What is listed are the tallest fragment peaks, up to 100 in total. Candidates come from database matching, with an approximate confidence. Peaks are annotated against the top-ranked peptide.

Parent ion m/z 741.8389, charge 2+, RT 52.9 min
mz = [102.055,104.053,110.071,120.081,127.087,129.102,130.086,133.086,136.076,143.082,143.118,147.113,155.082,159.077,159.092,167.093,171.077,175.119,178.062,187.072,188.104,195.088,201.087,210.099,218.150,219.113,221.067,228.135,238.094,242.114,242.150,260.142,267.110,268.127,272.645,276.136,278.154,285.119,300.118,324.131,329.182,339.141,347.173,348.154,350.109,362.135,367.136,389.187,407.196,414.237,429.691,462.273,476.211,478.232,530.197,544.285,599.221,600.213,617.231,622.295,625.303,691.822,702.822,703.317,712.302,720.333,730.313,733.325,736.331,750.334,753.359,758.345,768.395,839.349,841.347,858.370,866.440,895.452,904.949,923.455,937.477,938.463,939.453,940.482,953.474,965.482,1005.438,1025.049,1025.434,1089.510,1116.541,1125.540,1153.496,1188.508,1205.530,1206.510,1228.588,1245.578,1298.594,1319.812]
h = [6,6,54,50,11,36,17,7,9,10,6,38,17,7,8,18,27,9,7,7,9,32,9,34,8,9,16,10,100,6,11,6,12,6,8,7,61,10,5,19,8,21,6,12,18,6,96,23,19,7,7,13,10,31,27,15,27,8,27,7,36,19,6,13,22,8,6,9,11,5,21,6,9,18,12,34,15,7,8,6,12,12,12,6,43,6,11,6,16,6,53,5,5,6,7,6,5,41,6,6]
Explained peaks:
mz,ion
147.113,y_1
278.154,y_2
407.196,y_3
478.232,y_4
625.303,y_5
753.359,y_6
866.440,y_7
953.474,y_8
1116.541,y_9
1245.578,y_10
691.822,y_11^2+
238.094,b_2
367.136,b_3
530.197,b_4
617.231,b_5
730.313,b_6
858.370,b_7
429.691,b_7^2+
1005.438,b_8
1205.530,b_10
129.102,y_1-H2O
130.086,y_1-NH3
260.142,y_2-H2O
389.187,y_3-H2O
736.331,y_6-NH3
599.221,b_5-H2O
712.302,b_6-H2O
841.347,b_7-NH3
1188.508,b_10-NH3
210.099,a_2
339.141,a_3
733.325,p-NH3^2+
201.087,int. AE
219.113,int. FA
242.150,int. IQ
267.110,int. HE
276.136,int. QF
329.182,int. SIQ
347.173,int. QFA
348.154,int. FAE
476.211,int. QFAE
102.055,immonium E
104.053,immonium M
110.071,immonium H
120.081,immonium F
136.076,immonium Y
Assignment: [Carbamyl]-GHEYSIQFAEMK
Conf.: 0.90
Elemental formula: C65H95N17O21S | Calculated mass: 1481.6609 Da | Backbone bonds with an ion: 11 of 11 | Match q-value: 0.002 | Protein: Tenascin (Tnc, Q80YX1) | Location: 2083-2094 | Order not shown by the fragments: none

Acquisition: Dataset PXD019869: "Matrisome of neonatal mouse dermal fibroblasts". Sample: Mus musculus. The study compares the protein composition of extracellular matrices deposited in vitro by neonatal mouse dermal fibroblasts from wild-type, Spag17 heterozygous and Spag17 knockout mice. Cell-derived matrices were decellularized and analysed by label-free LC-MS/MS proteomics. The sample: material: extracellular matrix deposited by neonatal dermal fibroblasts; genotype: Spag17 heterozygous; extract: decellularized matrix, urea solubilized, deglycosylated, Lys-C/trypsin digest. Enzyme: trypsin. Acquired on LTQ Orbitrap Velos.